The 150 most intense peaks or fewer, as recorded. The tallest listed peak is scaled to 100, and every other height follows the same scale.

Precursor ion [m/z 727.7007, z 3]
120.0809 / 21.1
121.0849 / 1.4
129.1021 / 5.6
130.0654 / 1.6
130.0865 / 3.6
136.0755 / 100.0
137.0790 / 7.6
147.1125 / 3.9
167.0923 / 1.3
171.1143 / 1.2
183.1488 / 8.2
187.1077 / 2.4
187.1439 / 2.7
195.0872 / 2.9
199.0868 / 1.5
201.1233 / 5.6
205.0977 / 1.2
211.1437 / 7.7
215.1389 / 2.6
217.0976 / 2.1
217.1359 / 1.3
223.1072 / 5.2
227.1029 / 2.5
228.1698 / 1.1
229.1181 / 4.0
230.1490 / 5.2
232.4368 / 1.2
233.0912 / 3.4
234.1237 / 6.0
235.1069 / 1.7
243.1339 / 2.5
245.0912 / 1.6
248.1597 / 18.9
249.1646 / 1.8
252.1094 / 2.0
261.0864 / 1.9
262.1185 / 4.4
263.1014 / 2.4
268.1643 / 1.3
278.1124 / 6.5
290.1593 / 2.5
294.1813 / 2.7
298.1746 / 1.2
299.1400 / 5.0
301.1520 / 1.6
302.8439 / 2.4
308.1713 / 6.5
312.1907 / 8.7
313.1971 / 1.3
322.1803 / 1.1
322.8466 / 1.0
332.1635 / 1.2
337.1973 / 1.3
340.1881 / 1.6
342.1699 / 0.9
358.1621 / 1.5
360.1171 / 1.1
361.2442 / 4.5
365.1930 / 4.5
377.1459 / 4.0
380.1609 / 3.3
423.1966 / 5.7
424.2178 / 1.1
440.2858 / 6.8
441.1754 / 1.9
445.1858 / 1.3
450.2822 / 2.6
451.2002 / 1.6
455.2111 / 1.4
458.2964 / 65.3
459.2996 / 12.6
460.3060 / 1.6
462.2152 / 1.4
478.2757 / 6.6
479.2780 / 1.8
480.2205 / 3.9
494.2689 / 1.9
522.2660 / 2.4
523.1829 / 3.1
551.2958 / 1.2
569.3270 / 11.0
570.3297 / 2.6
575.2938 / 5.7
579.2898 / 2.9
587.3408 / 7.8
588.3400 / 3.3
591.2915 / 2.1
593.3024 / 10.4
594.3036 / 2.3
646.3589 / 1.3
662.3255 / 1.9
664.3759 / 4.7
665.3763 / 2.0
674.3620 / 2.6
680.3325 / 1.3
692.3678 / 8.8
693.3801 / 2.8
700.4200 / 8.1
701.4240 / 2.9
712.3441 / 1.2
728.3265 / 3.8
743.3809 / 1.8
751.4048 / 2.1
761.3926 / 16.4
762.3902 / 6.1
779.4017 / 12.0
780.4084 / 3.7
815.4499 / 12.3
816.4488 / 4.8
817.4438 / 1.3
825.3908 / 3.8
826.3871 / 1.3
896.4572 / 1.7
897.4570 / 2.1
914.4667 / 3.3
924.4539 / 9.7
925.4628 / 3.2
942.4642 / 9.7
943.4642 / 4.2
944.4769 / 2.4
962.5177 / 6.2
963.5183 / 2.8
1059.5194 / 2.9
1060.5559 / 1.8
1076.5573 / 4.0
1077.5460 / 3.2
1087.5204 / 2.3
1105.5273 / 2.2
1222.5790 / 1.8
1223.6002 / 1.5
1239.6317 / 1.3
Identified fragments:
147.1125  y1 +K
248.1597  y2 +T
361.2442  y3 +L
458.2964  y4 +P
587.3408  y5 +E
700.4200  y6 +I
815.4499  y7 +D
962.5177  y8 +F
1076.5573  y9 +N
1239.6317  y10 +Y
171.1143  b2 +LG
308.1713  b3 +H
365.1930  b4 +G
478.2757  b5 +L
593.3024  b6 +D
692.3678  b7 +V
779.4017  b8 +S
942.4642  b9 +Y
1105.5273  b10 +Y
129.1021  y1-H2O
130.0865  y1-NH3
230.1490  y2-H2O
440.2858  y4-H2O
569.3270  y5-H2O
290.1593  b3-H2O
575.2938  b6-H2O
674.3620  b7-H2O
761.3926  b8-H2O
924.4539  b9-H2O
1087.5204  b10-H2O
337.1973  a4
450.2822  a5
664.3759  a7
751.4048  a8
914.4667  a9
167.0923  int(GH-CO)
183.1488  int(PL-CO)
187.1077  int(VS)
187.1439  int(LT-CO)
195.0872  int(GH)
201.1233  int(LD-CO)
211.1437  int(PL)
215.1389  int(LT)
227.1029  int(EP)
229.1181  int(LD)
234.1237  int(NF-CO)
235.1069  int(FD-CO)
243.1339  int(IE)
252.1094  int(GHG)
262.1185  int(NF)
263.1014  int(FD)
278.1124  int(YN)
294.1813  int(PLT-H2O)
312.1907  int(PLT)
340.1881  int(IEP)
358.1621  int(DIE)
377.1459  int(NFD)
423.1966  int(HGLD)
441.1754  int(YYN)
455.2111  int(DIEP)
120.0809  imm. F
136.0755  imm. Y
121.0849  imm. F M+1
137.0790  imm. Y M+1
249.1646  y2 M+1
313.1971  int(PLT) M+1
459.2996  y4 M+1
460.3060  y4 M+2
479.2780  b5 M+1
570.3297  y5-H2O M+1
588.3400  y5 M+1
594.3036  b6 M+1
665.3763  a7 M+1
701.4240  y6 M+1
762.3902  b8-H2O M+1
780.4084  b8 M+1
816.4488  y7 M+1
925.4628  b9-H2O M+1
943.4642  b9 M+1
963.5183  y8 M+1
Likeliest peptide: LGHGLDVSYYNFDIEPLTK
Match probability: 99%
Modifications: none | Elemental formula: C101H149N23O31 | Bond coverage: 17 of 18 | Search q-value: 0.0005 | Order not fixed by the main ion series: L1-G2

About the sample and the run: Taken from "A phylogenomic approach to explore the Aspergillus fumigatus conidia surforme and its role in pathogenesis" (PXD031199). Conditions of this sample: material: conidial surface peptides (trypsin shaving); medium: potato dextrose agar. The digest was prepared with trypsin. Acquisition was done on Q Exactive HF.